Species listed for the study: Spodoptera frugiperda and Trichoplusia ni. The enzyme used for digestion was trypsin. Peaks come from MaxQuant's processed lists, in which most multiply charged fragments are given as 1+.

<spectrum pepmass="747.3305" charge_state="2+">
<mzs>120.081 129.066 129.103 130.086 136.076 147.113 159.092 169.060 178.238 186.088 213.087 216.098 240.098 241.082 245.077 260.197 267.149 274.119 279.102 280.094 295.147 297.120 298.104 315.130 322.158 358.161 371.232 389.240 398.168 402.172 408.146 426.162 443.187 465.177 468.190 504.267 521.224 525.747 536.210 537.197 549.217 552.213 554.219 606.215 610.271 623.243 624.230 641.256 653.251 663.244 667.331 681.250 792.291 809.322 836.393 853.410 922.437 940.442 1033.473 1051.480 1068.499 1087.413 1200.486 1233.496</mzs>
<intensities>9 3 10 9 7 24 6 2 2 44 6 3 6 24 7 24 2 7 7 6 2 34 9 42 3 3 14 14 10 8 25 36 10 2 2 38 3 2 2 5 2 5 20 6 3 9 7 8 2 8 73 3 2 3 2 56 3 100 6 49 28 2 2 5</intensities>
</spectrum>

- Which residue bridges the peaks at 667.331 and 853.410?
  Spacing 186.079 -> tryptophan (W), residue mass 186.079.

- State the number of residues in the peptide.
  Peptide length = 12 residues.

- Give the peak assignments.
  129.103: y1-H2O
130.086: y1-NH3
136.076: immonium Y
147.113: y1
159.092: immonium W
186.088: internal-GQ
213.087: a2
216.098: internal-QS
241.082: b2
245.077: internal-DE
260.197: y2
274.119: internal-SW
280.094: b3-H2O
297.120: internal-EGQ-H2O
298.104: b3
315.130: internal-EGQ
358.161: internal-DEL
371.232: y3-H2O
389.240: y3
398.168: a4
426.162: b4
443.187: internal-EGQQ
465.177: internal-WYD
504.267: y4
521.224: internal-YDEL
525.747: y8-H2O²⁺
536.210: b5-H2O
537.197: b5-NH3
552.213: internal-SWYD
554.219: b5
623.243: b6-H2O
624.230: b6-NH3
641.256: b6
667.331: y5
809.322: b7-H2O
853.410: y6
922.437: y7-H2O
940.442: y7
1051.480: y8-NH3
1068.499: y8
1087.413: b9-H2O

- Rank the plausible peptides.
  (pyro)-QEGQQSWYDELK
Estimated confidence: confident

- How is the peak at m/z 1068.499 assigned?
  m/z 1068.499 is y8: the last 8 residues (QSWYDELK), charge 1+.

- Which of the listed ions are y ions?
  y1, y2, y3, y4, y5, y6, y7 and y8.

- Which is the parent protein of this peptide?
  Translocator protein isoform X1 (LOC113495402, A0A7E5VNL8, Trichoplusia ni), residues 42 to 53.